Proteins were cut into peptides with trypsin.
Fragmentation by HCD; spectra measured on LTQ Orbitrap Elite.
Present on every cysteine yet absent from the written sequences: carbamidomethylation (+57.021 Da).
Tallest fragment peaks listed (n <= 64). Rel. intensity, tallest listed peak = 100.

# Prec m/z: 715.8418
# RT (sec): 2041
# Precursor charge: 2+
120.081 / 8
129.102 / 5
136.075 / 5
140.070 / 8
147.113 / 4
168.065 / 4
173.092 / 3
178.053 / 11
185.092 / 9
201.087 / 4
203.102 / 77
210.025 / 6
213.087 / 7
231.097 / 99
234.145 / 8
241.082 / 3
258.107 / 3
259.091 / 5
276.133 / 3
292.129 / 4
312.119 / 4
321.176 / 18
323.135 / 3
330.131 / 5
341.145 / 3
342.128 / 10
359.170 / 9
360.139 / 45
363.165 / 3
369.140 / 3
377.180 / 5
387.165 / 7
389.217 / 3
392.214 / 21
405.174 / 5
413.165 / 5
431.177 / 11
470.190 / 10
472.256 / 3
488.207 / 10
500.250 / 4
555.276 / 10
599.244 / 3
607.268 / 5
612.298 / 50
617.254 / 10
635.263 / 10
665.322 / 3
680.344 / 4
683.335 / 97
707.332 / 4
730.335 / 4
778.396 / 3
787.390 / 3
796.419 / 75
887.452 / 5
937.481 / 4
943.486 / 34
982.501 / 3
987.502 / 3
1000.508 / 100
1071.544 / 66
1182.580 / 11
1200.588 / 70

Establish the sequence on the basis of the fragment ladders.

At charge 2+, a precursor m/z of 715.8418 gives a neutral mass of 1429.669 Da.

y series read C-terminus first; origin at water plus a proton (19.018):
y1 147.113: +128.095 = K
y2 234.145: +87.032 = S
y3 321.176: +87.031 = S
y4 392.214: +71.038 = A
y5 555.276: +163.062 = Y
y6 612.298: +57.022 = G
y7 683.335: +71.037 = A
y8 796.419: +113.084 = L/I
y9 943.486: +147.067 = F
y10 1000.508: +57.022 = G
y11 1071.544: +71.036 = A
y12 1200.588: +129.044 = E
Difference between MH+ and the last y ion: 230.09 = a gap (could be E + T, in either order)

b ladder (N-terminus first), start = proton (1.007):
b2 231.097: +230.090 = a gap (could be E + T, or M + V, in either order)
b3 360.139: +129.042 = E
b4 431.177: +71.038 = A
b6 635.263: +204.086 = a gap (could be F + G, in either order)

Partial sequence: [230.090]EAGFLAGYASSK. Any L could be I.

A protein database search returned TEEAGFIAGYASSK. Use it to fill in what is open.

TE weighs 230.090, for the gap of 230.090.
Calculated mass 1429.673 Da; observed 1429.669 Da.

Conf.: very high, 99%
Peaks accounted for:
  120.081 immonium F
  129.102 y1-H2O
  136.075 immonium Y
  147.113 y1
  173.092 int. EA-CO
  201.087 int. EA
  203.102 a2
  213.087 b2-H2O
  231.097 b2
  234.145 y2
  241.082 int. EE-H2O
  258.107 int. EAG
  259.091 int. EE
  276.133 int. AGF
  292.129 int. AGY
  312.119 int. EEA-H2O
  321.176 y3
  330.131 int. EEA
  342.128 b3-H2O
  360.139 b3
  363.165 int. AGYA
  389.217 int. AGFI
  392.214 y4
  405.174 int. EAGF
  413.165 b4-H2O
  431.177 b4
  470.190 b5-H2O
  555.276 y5
  607.268 a6
  612.298 y6
  617.254 b6-H2O
  635.263 b6
  665.322 y13 2+
  683.335 y7
  707.332 precursor-NH3 2+
  730.335 b7-H2O
  796.419 y8
  943.486 y9
  982.501 y10-H2O
  1000.508 y10
  1071.544 y11
  1182.580 y12-H2O
  1200.588 y12